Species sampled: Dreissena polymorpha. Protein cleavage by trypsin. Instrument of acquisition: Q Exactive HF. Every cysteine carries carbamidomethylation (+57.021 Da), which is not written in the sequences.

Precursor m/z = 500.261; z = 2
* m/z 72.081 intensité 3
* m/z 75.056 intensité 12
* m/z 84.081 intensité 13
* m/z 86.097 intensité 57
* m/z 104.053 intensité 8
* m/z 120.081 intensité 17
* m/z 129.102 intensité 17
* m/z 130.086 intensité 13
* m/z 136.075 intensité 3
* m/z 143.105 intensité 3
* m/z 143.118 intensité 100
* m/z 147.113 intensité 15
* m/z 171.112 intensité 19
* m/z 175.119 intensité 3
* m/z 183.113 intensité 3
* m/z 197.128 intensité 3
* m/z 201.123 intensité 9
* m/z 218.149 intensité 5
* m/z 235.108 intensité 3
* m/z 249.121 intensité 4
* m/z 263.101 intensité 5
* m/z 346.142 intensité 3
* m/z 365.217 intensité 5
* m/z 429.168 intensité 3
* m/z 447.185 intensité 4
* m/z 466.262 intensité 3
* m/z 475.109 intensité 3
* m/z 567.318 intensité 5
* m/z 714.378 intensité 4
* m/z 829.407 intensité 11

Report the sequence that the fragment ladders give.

A precursor at m/z 500.261 with charge 2+ means a neutral mass of 998.507 Da.

y ladder (C-terminus first), start = water + proton (19.018):
y1 147.113: +128.095 = K
y2 218.149: +71.036 = A
y3 365.217: +147.068 = F
y4 466.262: +101.045 = T
y5 567.318: +101.056 = T
y6 714.378: +147.060 = F
y7 829.407: +115.029 = D
From the final y ion to the full peptide (MH+): 170.11 = tentatively A + V, or G + L/I, order unknown

From these steps alone: (170.11 Da)DFTTFAK.

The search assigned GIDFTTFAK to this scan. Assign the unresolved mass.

Gap 170.11 -> GI (170.106)
The whole peptide comes to 998.507 Da, against 998.507 measured.

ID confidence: 99%
Peak assignments: 84.081 Imm-K-NH3 | 86.097 Imm-L/I | 120.081 Imm-F | 129.102 y1-H2O | 130.086 y1-NH3 | 143.118 a2 | 147.113 y1 | 171.112 b2 | 201.123 y2-NH3 | 218.149 y2 | 235.108 int DF-CO | 249.121 int FT | 263.101 int DF | 365.217 y3 | 466.262 y4 | 567.318 y5 | 714.378 y6 | 829.407 y7